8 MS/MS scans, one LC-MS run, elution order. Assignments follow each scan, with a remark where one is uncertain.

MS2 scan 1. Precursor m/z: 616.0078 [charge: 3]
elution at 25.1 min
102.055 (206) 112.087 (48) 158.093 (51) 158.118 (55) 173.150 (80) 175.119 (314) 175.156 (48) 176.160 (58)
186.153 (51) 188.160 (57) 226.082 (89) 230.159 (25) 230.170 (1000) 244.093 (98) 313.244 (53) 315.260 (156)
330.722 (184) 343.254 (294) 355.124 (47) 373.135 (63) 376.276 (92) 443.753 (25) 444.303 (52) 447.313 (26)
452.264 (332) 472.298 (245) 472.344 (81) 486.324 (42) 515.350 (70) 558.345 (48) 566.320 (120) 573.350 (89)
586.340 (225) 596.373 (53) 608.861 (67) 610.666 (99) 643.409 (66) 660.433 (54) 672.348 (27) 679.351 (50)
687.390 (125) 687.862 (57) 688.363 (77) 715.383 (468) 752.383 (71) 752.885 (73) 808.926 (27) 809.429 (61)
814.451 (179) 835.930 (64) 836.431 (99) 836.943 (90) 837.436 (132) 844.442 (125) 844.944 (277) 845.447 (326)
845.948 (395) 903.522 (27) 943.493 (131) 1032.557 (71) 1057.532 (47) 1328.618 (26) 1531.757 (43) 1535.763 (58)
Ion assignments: 102.055 -> immonium E, 112.087 -> immonium R-NH3, 158.093 -> y1-NH3, 175.119 -> y1, 226.082 -> internal EN-H2O, 230.170 -> tag ion, 244.093 -> internal EN, 315.260 -> a1, 330.722 -> y3 2+, 343.254 -> b1, 355.124 -> internal ENE-H2O, 373.135 -> internal ENE, 443.753 -> y5-NH3 2+, 444.303 -> a2, 452.264 -> y5 2+, 472.298 -> b2, 486.324 -> internal QK(tmt), 515.350 -> y2-NH3, 558.345 -> a3, 566.320 -> y7 2+, 586.340 -> b3, 643.409 -> y3-NH3, 660.433 -> y3, 679.351 -> y9-NH3 2+, 687.390 -> a4, 687.862 -> y9 2+, 688.363 -> y9 2+ isotope, 715.383 -> b4, 752.383 -> y10 2+, 752.885 -> y10 2+ isotope, 814.451 -> b5, 903.522 -> y5, 943.493 -> b6, 1032.557 -> y6, 1057.532 -> b7
Putative IDs:
- (tmt)-LENEVENEQK(tmt)R, 99%
Elemental formula: C72[13C]8H134N20[15N]2O27
Precursor error: +1.0 ppm

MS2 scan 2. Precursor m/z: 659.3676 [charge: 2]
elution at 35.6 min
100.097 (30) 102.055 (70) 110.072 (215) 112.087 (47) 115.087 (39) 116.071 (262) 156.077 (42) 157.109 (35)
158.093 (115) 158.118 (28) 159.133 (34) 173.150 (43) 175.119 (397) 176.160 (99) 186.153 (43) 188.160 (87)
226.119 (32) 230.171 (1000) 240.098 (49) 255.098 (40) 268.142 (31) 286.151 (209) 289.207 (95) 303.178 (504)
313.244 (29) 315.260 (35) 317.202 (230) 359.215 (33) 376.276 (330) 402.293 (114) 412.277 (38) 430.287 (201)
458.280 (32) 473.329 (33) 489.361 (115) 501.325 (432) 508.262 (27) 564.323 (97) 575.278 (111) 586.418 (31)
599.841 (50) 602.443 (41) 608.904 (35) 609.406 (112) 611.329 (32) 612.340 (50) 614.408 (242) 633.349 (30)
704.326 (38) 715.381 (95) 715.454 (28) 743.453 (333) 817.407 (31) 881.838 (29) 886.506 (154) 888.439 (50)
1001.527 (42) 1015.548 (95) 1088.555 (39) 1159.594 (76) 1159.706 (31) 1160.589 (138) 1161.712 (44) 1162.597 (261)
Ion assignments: 102.055 -> immonium E, 112.087 -> immonium R-NH3, 157.109 -> y1-H2O, 158.093 -> y1-NH3, 175.119 -> y1, 230.171 -> tag ion, 286.151 -> y2-NH3, 289.207 -> a1, 303.178 -> y2, 317.202 -> b1, 402.293 -> a2, 412.277 -> b2-H2O, 430.287 -> b2, 473.329 -> a3, 501.325 -> b3, 575.278 -> y4, 614.408 -> b4, 704.326 -> y5, 715.454 -> a5, 743.453 -> b5, 817.407 -> y6, 886.506 -> b6, 888.439 -> y7, 1001.527 -> y8, 1015.548 -> b7
Putative IDs:
- (tmt)-SLALEE(me)EQR, 85%
Elemental formula: C53[13C]4H97N14[15N]O20
Precursor error: +5.1 ppm
Protein's organism: Mus musculus

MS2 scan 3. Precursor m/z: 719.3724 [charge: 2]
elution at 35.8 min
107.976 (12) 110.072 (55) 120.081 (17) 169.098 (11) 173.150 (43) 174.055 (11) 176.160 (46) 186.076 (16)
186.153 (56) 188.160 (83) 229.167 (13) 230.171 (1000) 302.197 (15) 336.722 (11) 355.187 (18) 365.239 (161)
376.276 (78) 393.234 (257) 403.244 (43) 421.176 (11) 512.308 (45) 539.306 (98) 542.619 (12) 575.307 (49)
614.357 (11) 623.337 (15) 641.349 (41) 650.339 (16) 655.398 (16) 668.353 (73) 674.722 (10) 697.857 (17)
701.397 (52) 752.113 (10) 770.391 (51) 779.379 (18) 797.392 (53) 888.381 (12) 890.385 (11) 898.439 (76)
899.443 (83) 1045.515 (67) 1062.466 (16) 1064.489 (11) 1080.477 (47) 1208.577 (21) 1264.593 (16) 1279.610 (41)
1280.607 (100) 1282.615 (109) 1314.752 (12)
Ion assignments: 120.081 -> immonium F, 230.171 -> tag ion, 365.239 -> a1, 376.276 -> y1, 393.234 -> b1, 512.308 -> a2, 539.306 -> y2, 623.337 -> b3-H2O, 641.349 -> b3, 650.339 -> y3-H2O, 668.353 -> y3, 770.391 -> b4, 779.379 -> y4-H2O, 797.392 -> y4, 898.439 -> y5, 899.443 -> b5, 1045.515 -> y6, 1062.466 -> b6
Putative IDs:
- (tmt)-YFTEEM(diox)K(tmt), 90%
Elemental formula: C59[13C]8H102N10[15N]2O20S
Precursor error: +2.7 ppm
Protein's organism: Mus musculus

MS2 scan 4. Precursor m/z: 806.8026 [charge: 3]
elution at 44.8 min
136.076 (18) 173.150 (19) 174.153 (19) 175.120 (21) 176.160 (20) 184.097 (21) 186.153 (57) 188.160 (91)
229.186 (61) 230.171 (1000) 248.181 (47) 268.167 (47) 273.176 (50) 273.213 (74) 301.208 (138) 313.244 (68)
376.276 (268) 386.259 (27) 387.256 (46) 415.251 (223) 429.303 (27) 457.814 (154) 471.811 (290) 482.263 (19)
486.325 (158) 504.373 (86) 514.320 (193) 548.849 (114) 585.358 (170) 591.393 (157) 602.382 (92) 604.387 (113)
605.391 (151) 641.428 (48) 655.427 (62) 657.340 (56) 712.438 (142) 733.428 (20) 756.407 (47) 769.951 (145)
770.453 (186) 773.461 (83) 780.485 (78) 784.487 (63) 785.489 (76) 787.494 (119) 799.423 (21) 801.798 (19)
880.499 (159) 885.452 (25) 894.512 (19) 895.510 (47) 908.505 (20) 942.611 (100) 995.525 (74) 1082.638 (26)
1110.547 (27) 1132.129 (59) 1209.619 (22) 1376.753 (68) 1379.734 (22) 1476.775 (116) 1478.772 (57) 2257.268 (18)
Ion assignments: 230.171 -> tag ion, 268.167 -> internal PGL, 273.213 -> a1, 301.208 -> b1, 376.276 -> y1, 387.256 -> a2, 415.251 -> b2, 429.303 -> internal AK(tmt), 471.811 -> b5 2+, 482.263 -> internal PGLVD, 486.325 -> a3, 514.320 -> b3, 548.849 -> b7 2+, 585.358 -> b4, 604.387 -> y2, 605.391 -> b8 2+, 712.438 -> b10 2+, 733.428 -> y3, 769.951 -> b11 2+, 770.453 -> b11 2+ isotope, 880.499 -> y4, 942.611 -> b5, 995.525 -> y5, 1110.547 -> y6, 1209.619 -> y7, 1379.734 -> y9, 1476.775 -> y10
Putative IDs:
- (tmt)-ANVAK(tmt)PGLVDDFEK(succ)K(tmt), 90%
Elemental formula: C101[13C]12H183N22[15N]3O32
Precursor error: +3.5 ppm
Protein's organism: Mus musculus

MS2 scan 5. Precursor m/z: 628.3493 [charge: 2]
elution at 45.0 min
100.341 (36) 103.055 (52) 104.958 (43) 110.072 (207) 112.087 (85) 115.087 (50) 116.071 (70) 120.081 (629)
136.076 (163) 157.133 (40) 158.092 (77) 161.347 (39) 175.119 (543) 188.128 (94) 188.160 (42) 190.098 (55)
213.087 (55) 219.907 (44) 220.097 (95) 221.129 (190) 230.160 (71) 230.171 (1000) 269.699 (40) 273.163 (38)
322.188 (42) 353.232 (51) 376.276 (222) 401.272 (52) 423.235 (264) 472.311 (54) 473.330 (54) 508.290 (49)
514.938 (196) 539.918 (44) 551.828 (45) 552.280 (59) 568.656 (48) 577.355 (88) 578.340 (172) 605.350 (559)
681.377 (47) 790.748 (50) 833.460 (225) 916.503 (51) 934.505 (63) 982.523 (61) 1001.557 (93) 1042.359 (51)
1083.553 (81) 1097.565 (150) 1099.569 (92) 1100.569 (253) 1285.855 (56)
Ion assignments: 112.087 -> immonium R-NH3, 120.081 -> immonium F, 158.092 -> y1-NH3, 175.119 -> y1, 230.171 -> tag ion, 322.188 -> y2, 423.235 -> y3, 552.280 -> y4, 577.355 -> a2, 605.350 -> b2, 833.460 -> b4, 916.503 -> b5-H2O, 934.505 -> b5
Putative IDs:
- (tmt)-FK(succ)VETFR, 90%
Elemental formula: C56[13C]4H91N12[15N]O16
Precursor error: +2.3 ppm
Protein's organism: Mus musculus

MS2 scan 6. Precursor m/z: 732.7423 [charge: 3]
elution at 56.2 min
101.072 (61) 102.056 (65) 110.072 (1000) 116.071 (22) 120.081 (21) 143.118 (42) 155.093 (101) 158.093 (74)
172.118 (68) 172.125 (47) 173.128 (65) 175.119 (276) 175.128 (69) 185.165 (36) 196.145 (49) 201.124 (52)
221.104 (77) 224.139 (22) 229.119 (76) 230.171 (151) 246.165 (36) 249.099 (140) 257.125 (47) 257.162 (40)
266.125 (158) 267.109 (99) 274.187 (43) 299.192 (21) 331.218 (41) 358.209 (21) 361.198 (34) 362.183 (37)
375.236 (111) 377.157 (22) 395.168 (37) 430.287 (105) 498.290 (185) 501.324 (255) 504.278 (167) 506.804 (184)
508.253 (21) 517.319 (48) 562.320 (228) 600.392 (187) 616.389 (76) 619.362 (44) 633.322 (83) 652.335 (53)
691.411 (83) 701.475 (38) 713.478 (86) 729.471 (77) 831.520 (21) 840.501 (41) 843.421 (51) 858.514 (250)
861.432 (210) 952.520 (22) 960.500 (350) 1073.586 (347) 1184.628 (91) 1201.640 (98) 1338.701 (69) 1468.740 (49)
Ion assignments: none made
Putative IDs: not identified

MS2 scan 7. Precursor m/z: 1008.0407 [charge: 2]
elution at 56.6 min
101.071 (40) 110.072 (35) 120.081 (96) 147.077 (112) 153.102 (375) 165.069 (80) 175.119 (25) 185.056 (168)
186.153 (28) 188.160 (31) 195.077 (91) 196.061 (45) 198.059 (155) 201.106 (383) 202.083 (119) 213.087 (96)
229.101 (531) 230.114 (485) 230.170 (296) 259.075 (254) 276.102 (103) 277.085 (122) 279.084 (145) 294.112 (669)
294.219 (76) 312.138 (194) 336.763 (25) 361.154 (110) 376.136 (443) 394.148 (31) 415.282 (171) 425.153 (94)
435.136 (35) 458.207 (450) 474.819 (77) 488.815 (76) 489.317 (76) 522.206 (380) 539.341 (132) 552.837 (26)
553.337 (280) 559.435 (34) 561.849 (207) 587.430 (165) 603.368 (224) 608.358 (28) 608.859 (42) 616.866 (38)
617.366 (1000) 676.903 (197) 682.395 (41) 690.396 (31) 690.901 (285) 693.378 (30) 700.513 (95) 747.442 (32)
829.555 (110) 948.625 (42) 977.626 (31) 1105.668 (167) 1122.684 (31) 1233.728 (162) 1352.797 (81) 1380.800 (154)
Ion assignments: 101.071 -> immonium Q, 120.081 -> immonium F, 147.077 -> y1, 230.114 -> y2-CH4SO, 230.170 -> tag ion, 276.102 -> y2-H2O, 277.085 -> y2-NH3, 294.112 -> y2, 361.154 -> y3-CH4SO, 376.136 -> internal PMM(ox), 425.153 -> y3, 458.207 -> y4-CH4SO, 522.206 -> y4, 559.435 -> a1, 587.430 -> b1, 608.358 -> b6-H2O 2+, 608.859 -> b6-NH3 2+, 617.366 -> b6 2+, 682.395 -> b7-NH3 2+, 690.901 -> b7 2+, 700.513 -> b2, 747.442 -> b8 2+, 829.555 -> b3, 1105.668 -> b5, 1233.728 -> b6, 1352.797 -> a7, 1380.800 -> b7
Putative IDs:
- (tmt)-K(tmt)IEFEQFLPMM(ox)Q, 99%
Elemental formula: C87[13C]8H149N17[15N]2O24S2
Precursor error: -0.2 ppm
Protein's organism: Mus musculus

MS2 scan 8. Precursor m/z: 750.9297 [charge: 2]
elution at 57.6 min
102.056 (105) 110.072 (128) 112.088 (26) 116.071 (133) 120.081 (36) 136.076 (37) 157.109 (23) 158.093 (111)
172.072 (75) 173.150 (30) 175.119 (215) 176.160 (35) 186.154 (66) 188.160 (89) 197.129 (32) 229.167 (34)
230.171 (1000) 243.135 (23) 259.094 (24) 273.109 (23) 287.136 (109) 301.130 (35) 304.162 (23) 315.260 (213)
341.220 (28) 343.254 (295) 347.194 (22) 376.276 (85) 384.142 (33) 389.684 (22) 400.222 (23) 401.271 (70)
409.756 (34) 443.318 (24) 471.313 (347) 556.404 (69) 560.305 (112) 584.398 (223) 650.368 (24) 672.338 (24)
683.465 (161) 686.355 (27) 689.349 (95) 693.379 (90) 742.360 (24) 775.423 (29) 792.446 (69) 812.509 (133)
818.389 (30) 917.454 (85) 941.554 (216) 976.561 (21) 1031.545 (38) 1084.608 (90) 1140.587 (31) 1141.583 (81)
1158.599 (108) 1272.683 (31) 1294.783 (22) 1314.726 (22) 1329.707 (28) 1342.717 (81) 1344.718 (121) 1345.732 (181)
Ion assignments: none made
Putative IDs: unassigned

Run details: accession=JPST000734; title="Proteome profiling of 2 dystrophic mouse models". This sample is of Mus musculus origin. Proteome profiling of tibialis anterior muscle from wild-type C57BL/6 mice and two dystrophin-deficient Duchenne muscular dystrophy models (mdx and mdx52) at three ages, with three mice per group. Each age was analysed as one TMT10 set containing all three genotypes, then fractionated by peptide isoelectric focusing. The enzyme used for digestion was trypsin. Instrument = Q Exactive; fragmentation = HCD.